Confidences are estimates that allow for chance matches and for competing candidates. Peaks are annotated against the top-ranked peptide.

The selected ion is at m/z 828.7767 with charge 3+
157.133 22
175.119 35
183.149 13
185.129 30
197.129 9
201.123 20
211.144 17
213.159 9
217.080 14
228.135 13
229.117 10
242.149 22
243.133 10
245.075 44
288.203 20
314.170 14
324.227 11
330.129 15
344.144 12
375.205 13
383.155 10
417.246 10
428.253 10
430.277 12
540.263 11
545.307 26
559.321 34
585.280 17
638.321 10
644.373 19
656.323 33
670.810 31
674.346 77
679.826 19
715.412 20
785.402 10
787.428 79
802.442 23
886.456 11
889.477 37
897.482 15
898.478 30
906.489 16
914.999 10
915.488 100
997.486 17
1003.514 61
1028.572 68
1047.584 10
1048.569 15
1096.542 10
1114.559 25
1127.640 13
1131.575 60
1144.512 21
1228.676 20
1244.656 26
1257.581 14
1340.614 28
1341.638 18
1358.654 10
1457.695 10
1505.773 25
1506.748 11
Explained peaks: 1003.514 = y_9, 1131.575 = y_10, 889.477 = y_8, 175.119 = y_1, 656.323 = b_7, 185.129 = b_2, 545.307 = y_4, 1244.656 = y_11, 1114.559 = y_10-NH3, 1505.773 = y_13, 802.442 = y_7, 157.133 = a_2, 715.412 = y_6, 288.203 = y_2, 644.373 = y_5, 906.489 = y_16-NH3++, 330.129 = EEA internal, 314.170 = b_3, 375.205 = INF internal, 324.227 = PLI internal, 914.999 = y_16++, 417.246 = y_3, 638.321 = b_7-H2O
Interpretation: ALEEAAAPLINFLQNSSAVQELR [firm]
Molecular formula: C109H178N30O36
Error: +2.5 ppm
Intensity explained: 38%
Cleavages seen: 15 of 22
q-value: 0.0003
Order taken from the database: A1-L2, E4-A7, P8-I10, N11-F12

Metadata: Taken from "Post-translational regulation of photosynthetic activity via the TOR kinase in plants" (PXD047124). The sample was obtained from Nicotiana benthamiana. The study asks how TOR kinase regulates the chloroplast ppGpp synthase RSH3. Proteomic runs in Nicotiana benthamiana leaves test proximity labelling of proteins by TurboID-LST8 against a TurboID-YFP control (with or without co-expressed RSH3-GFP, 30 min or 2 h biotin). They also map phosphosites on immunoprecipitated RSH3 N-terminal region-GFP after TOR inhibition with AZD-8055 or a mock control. The digestion used trypsin. Instrument: Q Exactive (fragmentation by HCD).